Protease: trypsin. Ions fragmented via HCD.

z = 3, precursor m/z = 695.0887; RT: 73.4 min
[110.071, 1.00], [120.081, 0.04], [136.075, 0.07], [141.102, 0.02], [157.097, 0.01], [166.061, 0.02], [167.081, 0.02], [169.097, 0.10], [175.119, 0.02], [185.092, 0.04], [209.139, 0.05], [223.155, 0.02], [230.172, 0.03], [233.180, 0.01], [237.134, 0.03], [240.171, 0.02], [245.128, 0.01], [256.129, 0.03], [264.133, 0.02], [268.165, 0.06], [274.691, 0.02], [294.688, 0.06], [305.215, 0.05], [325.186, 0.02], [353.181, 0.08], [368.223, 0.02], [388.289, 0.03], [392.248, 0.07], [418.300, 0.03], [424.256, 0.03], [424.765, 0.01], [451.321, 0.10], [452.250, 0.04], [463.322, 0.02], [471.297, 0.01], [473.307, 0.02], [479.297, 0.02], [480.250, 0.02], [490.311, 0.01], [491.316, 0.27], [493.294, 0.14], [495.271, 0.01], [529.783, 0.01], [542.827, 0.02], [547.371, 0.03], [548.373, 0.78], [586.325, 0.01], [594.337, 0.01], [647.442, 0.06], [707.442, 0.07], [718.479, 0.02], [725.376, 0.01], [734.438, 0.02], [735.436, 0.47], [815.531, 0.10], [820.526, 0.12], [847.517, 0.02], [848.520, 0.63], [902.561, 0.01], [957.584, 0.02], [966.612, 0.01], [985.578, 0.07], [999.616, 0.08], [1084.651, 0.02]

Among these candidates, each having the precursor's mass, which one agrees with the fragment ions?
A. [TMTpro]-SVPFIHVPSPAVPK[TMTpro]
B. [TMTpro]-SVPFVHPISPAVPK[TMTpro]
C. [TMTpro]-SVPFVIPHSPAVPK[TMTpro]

A fits best. The number of matched b and y ions is 16 for A, 10 for B and 10 for C.

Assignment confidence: 99%
Fragment assignments:
y1: 451.321
y2: 548.373
y2++: 274.691
y3: 647.442
y4: 718.479
y5: 815.531
y6: 902.561
y7: 999.616
b1: 392.248
b2: 491.316
b4: 735.436
b5: 848.520
b6: 985.578
b6++: 493.294
b7: 1084.651
b7++: 542.827
b2-H2O: 473.307
a2: 463.322
a4: 707.442
a5: 820.526
a6: 957.584
internal-PA-CO: 141.102
internal-PS-CO: 157.097
internal-PS-H2O: 167.081
internal-PA: 169.097
internal-PS: 185.092
internal-HV-CO: 209.139
internal-HV: 237.134
internal-PF: 245.128
internal-SPA: 256.129
internal-PAV: 268.165
internal-PSPA: 353.181
internal-PSPAV: 452.250
internal-PFIH: 495.271
internal-PFIHV: 594.337
Imm-H: 110.071
Imm-F: 120.081
tag ion: 305.215